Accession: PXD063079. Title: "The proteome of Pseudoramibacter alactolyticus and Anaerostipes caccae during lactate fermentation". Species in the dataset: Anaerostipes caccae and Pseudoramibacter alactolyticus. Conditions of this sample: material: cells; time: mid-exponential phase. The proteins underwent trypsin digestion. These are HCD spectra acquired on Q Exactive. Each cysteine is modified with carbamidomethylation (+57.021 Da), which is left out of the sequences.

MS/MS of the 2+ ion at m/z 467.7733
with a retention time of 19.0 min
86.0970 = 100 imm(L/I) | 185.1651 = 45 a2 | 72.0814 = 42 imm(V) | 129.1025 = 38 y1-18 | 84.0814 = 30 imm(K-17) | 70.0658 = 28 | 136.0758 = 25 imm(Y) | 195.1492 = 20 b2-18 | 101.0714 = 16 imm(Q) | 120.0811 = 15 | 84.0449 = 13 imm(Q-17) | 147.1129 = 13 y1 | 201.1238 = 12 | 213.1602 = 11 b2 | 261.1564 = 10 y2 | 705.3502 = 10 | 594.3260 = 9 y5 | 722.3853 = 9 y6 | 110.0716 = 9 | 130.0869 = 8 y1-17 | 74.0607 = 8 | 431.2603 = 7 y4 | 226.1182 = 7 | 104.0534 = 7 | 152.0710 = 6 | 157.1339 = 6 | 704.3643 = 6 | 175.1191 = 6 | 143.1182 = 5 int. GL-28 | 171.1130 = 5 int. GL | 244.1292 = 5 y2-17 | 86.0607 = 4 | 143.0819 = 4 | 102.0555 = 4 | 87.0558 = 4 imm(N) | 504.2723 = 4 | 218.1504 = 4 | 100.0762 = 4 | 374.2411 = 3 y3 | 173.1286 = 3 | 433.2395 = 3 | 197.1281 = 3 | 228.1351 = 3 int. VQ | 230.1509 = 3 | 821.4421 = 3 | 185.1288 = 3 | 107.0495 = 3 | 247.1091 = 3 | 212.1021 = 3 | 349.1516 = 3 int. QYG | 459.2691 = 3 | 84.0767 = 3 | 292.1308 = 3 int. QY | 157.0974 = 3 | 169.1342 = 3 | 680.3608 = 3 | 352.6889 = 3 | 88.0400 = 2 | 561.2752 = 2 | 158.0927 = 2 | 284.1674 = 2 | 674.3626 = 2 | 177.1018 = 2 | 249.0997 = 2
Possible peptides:
#1 LVQYGLNK, almost certain
Elemental formula: C43H71N11O12 | Calculated mass: 933.5284 Da | Share of listed intensity explained: 68% | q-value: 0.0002 | Residues the ladder does not order: L1-V2